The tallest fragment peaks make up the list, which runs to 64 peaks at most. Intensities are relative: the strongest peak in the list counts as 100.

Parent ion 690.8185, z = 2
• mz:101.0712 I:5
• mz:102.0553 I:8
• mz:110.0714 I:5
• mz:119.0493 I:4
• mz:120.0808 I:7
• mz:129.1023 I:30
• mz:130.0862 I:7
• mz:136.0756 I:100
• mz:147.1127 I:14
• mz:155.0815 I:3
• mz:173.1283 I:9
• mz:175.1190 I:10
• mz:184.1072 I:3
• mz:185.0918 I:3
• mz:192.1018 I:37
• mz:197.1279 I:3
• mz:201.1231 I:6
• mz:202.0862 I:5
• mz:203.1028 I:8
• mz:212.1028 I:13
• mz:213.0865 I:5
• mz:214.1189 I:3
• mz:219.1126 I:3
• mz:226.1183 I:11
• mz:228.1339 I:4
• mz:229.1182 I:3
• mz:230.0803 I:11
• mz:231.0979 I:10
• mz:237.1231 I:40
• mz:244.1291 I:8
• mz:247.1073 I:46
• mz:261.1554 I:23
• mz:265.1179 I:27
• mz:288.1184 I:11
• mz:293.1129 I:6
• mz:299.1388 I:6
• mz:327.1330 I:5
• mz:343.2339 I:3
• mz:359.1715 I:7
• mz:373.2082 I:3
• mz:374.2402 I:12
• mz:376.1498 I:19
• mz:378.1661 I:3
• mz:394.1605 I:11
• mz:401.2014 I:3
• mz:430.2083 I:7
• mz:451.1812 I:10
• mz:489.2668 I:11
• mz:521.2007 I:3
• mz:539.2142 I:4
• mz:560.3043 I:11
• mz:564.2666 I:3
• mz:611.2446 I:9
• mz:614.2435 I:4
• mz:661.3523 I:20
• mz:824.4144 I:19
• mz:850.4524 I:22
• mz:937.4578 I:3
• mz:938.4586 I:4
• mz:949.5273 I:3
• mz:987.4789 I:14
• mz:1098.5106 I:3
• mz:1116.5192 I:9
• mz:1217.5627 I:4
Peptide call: YTEYYTADINK (very high)
Mods: none | Elemental formula: C63H89N13O22 | Calculated mass: 1379.6245 Da | Order taken from the database: none
Ions assigned:
• mz:101.0712 I:5 label:n/a
• mz:102.0553 I:8 label:Imm-E
• mz:110.0714 I:5 label:n/a
• mz:119.0493 I:4 label:n/a
• mz:120.0808 I:7 label:n/a
• mz:129.1023 I:30 label:y1-H2O
• mz:130.0862 I:7 label:y1-NH3
• mz:136.0756 I:100 label:Imm-Y
• mz:147.1127 I:14 label:y1
• mz:155.0815 I:3 label:n/a
• mz:173.1283 I:9 label:n/a
• mz:175.1190 I:10 label:n/a
• mz:184.1072 I:3 label:n/a
• mz:185.0918 I:3 label:n/a
• mz:192.1018 I:37 label:n/a
• mz:197.1279 I:3 label:n/a
• mz:201.1231 I:6 label:internal DI-CO
• mz:202.0862 I:5 label:n/a
• mz:203.1028 I:8 label:internal TE-CO
• mz:212.1028 I:13 label:n/a
• mz:213.0865 I:5 label:internal TE-H2O
• mz:214.1189 I:3 label:n/a
• mz:219.1126 I:3 label:n/a
• mz:226.1183 I:11 label:n/a
• mz:228.1339 I:4 label:internal IN
• mz:229.1182 I:3 label:internal DI
• mz:230.0803 I:11 label:n/a
• mz:231.0979 I:10 label:internal TE
• mz:237.1231 I:40 label:a2
• mz:244.1291 I:8 label:y2-NH3
• mz:247.1073 I:46 label:b2-H2O
• mz:261.1554 I:23 label:y2
• mz:265.1179 I:27 label:b2
• mz:288.1184 I:11 label:internal TAD
• mz:293.1129 I:6 label:internal EY
• mz:299.1388 I:6 label:internal YY-CO
• mz:327.1330 I:5 label:internal YY
• mz:343.2339 I:3 label:n/a
• mz:359.1715 I:7 label:n/a
• mz:373.2082 I:3 label:n/a
• mz:374.2402 I:12 label:y3
• mz:376.1498 I:19 label:b3-H2O
• mz:378.1661 I:3 label:n/a
• mz:394.1605 I:11 label:b3
• mz:401.2014 I:3 label:internal TADI
• mz:430.2083 I:7 label:n/a
• mz:451.1812 I:10 label:internal YTAD
• mz:489.2668 I:11 label:y4
• mz:521.2007 I:3 label:n/a
• mz:539.2142 I:4 label:b4-H2O
• mz:560.3043 I:11 label:y5
• mz:564.2666 I:3 label:n/a
• mz:611.2446 I:9 label:n/a
• mz:614.2435 I:4 label:n/a
• mz:661.3523 I:20 label:y6
• mz:824.4144 I:19 label:y7
• mz:850.4524 I:22 label:n/a
• mz:937.4578 I:3 label:n/a
• mz:938.4586 I:4 label:n/a
• mz:949.5273 I:3 label:n/a
• mz:987.4789 I:14 label:y8
• mz:1098.5106 I:3 label:y9-H2O
• mz:1116.5192 I:9 label:y9
• mz:1217.5627 I:4 label:y10

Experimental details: The analysed material came from Drosophila melanogaster. Proteins were proteolysed with trypsin. Acquisition details: instrument Q Exactive, fragmentation HCD.